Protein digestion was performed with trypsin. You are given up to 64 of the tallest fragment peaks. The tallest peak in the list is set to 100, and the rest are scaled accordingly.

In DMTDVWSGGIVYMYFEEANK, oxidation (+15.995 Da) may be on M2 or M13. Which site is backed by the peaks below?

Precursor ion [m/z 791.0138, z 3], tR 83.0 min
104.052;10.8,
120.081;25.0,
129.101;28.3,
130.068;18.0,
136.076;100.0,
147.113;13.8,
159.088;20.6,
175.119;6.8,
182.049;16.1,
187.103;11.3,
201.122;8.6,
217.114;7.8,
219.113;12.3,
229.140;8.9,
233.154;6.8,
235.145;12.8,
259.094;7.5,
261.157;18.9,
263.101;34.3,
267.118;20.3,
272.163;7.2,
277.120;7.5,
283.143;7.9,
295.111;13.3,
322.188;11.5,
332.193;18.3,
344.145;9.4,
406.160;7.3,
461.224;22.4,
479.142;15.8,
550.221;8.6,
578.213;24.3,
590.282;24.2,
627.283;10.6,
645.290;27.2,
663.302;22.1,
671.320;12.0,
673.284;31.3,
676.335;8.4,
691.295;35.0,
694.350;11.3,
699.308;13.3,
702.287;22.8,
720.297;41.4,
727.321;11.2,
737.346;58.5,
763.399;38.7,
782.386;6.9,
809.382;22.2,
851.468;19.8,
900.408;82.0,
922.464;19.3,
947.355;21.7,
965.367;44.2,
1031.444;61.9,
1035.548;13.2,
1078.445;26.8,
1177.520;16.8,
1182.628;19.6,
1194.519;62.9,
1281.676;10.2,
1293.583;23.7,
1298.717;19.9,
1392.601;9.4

When tested against b9 at 965.367, y8 at 1031.444 and y9 at 1194.519, the placement at M2 holds and the placement at M13 does not. The site is M2: DM[Oxidation]TDVWSGGIVYMYFEEANK.

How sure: confident
Assignments: 104.052 immonium M; 120.081 immonium F; 129.101 y1-H2O; 136.076 immonium Y; 147.113 y1; 259.094 EE internal; 261.157 y2; 267.118 YM-CO internal; 277.120 FE internal; 295.111 YM internal; 332.193 y3; 406.160 FEE internal; 479.142 b4; 550.221 a5; 578.213 b5; 590.282 y5; 737.346 y6; 900.408 y7; 947.355 b9-H2O; 965.367 b9; 1031.444 y8; 1078.445 b10; 1177.520 b11; 1194.519 y9; 1293.583 y10